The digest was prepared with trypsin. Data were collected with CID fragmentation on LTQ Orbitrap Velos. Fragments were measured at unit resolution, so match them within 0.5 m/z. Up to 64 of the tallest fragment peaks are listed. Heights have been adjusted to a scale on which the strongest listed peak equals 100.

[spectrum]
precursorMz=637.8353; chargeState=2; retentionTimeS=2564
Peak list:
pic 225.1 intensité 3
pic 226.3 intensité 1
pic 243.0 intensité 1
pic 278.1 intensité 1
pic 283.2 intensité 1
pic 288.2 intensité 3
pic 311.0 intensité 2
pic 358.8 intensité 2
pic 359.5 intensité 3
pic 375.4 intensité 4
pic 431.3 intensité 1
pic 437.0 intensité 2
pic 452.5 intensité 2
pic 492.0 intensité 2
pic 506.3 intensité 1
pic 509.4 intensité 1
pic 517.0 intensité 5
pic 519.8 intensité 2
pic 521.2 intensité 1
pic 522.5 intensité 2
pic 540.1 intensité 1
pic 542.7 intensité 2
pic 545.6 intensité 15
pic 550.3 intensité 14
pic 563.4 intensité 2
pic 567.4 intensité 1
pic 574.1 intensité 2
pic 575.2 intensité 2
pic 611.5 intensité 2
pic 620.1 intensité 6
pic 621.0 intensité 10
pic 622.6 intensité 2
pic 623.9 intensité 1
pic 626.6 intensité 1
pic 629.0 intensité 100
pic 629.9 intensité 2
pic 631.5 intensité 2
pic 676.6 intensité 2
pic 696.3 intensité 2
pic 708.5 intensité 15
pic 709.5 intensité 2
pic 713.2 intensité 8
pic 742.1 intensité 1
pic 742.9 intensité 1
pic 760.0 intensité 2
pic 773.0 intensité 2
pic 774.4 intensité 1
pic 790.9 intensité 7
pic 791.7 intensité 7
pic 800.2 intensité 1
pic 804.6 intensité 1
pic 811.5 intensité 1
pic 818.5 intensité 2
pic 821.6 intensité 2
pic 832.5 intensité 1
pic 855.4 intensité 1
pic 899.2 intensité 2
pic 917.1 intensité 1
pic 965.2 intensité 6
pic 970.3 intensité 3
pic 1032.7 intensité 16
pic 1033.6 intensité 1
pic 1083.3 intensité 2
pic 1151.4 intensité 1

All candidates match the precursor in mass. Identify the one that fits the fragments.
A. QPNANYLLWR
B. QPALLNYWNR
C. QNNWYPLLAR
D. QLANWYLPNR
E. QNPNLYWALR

QNPNLYWALR, labeled E.

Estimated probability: 99%
Identified fragments:
ion	m/z
b2-H2O+	225.1
y2+	288.2
y3+	359.5
y8++	517.0
y4+	545.6
b5-NH3+	550.3
y9++	574.1
prec-H2O++	629.0
y5+	708.5
y5+ isotope	709.5
b6-NH3+	713.2
y8+	1032.7
y8+ isotope	1033.6